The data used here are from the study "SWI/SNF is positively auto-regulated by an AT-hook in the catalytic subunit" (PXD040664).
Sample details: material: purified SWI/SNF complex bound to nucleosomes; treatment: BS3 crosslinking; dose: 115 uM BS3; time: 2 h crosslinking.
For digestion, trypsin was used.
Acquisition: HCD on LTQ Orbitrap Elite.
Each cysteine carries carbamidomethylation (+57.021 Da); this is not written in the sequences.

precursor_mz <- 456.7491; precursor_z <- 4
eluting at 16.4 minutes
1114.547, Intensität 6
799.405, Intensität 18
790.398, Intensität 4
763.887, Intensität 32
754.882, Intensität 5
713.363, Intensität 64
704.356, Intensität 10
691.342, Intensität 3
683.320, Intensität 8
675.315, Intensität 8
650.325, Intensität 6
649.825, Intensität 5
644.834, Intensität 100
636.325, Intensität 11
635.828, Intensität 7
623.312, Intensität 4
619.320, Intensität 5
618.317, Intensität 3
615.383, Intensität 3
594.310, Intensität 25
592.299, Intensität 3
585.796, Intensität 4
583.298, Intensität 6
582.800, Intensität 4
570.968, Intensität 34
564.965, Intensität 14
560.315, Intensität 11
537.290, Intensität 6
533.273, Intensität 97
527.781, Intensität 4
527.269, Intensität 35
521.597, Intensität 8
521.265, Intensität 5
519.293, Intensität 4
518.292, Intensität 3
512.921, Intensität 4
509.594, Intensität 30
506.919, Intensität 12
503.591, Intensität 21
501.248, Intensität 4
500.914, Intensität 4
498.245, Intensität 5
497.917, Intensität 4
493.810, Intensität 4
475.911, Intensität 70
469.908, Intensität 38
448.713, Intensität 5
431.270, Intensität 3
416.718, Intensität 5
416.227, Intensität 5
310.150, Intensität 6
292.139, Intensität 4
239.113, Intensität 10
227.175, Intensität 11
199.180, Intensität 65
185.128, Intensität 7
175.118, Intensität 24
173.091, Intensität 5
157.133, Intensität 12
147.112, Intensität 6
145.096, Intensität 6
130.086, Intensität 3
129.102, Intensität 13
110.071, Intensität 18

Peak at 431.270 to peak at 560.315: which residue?
For a gap of 129.045, the match is glutamate (E), with residue mass 129.043.

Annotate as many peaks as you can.
175.118 → y1
431.270 → y3
560.315 → y4
416.227 → y6^2
537.290 → y8^2
594.310 → y9^2
644.834 → y10^2
713.363 → y11^2
475.911 → y11^3
763.887 → y12^2
509.594 → y12^3
799.405 → y13^2
533.273 → y13^3
570.968 → y14^3
227.175 → b2
585.796 → y9-NH3^2
635.828 → y10-H2O^2
636.325 → y10-NH3^2
704.356 → y11-H2O^2
754.882 → y12-H2O^2
790.398 → y13-H2O^2
199.180 → a2
145.096 → int AT-CO
157.133 → int IA-CO
173.091 → int AT
185.128 → int IA
239.113 → int TH
292.139 → int ATH-H2O
310.150 → int ATH
110.071 → imm H

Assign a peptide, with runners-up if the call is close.
LIATHTNLERDEQKR
Chance of being right: 99%
Competing matches: n/a

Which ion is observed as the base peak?
mz=644.834; ion=y10^2; description=the last 10 residues (TNLERDEQKR), charge 2+

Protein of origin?
Transcription regulatory protein SNF2 (SNF2, P22082), residues 633 to 647.